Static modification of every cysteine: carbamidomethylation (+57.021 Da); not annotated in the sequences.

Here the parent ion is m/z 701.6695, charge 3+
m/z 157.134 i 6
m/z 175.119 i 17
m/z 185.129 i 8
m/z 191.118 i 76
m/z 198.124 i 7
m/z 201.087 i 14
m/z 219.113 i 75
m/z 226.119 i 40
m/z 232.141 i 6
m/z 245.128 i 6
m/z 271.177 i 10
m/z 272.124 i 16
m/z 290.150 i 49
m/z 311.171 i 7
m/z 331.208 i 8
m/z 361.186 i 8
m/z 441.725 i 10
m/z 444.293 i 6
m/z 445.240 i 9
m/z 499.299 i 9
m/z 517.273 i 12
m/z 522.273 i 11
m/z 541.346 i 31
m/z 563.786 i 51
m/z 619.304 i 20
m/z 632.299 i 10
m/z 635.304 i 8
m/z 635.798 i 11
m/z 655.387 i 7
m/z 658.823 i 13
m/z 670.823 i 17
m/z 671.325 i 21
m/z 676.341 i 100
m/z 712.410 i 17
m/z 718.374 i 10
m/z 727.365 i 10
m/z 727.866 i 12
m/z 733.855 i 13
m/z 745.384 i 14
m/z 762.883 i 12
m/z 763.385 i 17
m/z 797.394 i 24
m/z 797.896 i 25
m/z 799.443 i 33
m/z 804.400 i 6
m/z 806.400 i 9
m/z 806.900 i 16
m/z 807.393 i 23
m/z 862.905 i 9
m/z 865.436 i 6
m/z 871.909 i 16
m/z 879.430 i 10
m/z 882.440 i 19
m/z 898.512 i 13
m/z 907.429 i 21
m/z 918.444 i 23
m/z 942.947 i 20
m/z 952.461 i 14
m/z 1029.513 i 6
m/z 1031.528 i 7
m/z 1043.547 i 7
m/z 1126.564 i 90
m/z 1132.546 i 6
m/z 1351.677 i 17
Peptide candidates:
* AFAAEFDPQPFHLDEAAAR | confident, 99%
Mods: none
Chemical formula: C96H135N25O29
Precursor mass error: +0.4 ppm
Explained intensity: 62%
Organism: Cupriavidus necator
Precursor neutral mass: 2101.987 Da
Stretches of unproven order: A1-F2, P8-Q9, E15-A18
Peak assignments: y1 at 175.119, a2 at 191.118, int. PQ-CO at 198.124, int. AE at 201.087, b2 at 219.113, int. PQ at 226.119, int. PF at 245.128, int. AAE at 272.124, b3 at 290.150, b4 at 361.186, y8++ at 441.725, y5 at 517.273, y10++ at 563.786, y11-NH3++ at 619.304, y6 at 632.299, y12++ at 676.341, y13++ at 733.855, y7 at 745.384, y14++ at 807.393, y15-H2O++ at 862.905, y15++ at 871.909, y8 at 882.440, y16++ at 907.429, y17++ at 942.947, y9 at 1029.513, y10 at 1126.564, y12 at 1351.677

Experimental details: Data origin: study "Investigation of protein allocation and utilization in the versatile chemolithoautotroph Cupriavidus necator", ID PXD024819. Organism: Cupriavidus necator H16. Recorded for this sample: strain: H16 (DSM 428); genome: GCA_000009285.2; material: whole cells; setting: chemostat steady state; medium: minimal medium, ammonium limitation (fructose carbon source); dilution rate: 0.25 per hour. Enzymatic digestion was performed using trypsin. MS instrument: Q Exactive HF | fragmentation: HCD.